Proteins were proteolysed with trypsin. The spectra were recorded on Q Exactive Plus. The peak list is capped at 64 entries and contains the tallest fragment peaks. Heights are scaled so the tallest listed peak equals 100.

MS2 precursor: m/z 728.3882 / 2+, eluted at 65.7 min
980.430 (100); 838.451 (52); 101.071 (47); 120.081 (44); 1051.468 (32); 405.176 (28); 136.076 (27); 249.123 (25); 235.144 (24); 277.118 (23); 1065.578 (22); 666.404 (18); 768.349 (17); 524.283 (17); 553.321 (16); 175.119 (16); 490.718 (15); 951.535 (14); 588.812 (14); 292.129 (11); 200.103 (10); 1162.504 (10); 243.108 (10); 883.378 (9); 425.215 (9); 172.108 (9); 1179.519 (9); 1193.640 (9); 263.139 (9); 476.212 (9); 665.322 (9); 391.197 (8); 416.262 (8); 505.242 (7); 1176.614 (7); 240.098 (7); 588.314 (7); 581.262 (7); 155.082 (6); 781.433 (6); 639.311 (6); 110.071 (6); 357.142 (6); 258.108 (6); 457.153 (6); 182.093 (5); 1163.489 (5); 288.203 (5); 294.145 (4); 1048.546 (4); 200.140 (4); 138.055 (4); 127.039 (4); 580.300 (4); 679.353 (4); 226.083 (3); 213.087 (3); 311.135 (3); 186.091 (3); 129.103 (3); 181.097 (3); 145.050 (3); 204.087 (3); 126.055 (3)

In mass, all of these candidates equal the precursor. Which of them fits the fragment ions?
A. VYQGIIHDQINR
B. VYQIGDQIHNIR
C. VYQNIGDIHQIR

Chosen: C (VYQNIGDIHQIR). Ion matches (b and y): 5 for A, 6 for B and 13 for C.

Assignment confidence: almost certain, 99%
Matched peaks: [(175.119, "y1"), (288.203, "y2"), (416.262, "y3"), (553.321, "y4"), (666.404, "y5"), (781.433, "y6"), (838.451, "y7"), (951.535, "y8"), (1065.578, "y9"), (1193.640, "y10"), (263.139, "b2"), (391.197, "b3"), (505.242, "b4"), (1048.546, "y9-NH3"), (524.283, "y9-H2O++"), (1176.614, "y10-NH3"), (588.314, "y10-H2O++"), (588.812, "y10-NH3++"), (235.144, "a2"), (101.071, "Q immonium"), (110.071, "H immonium"), (136.076, "Y immonium")]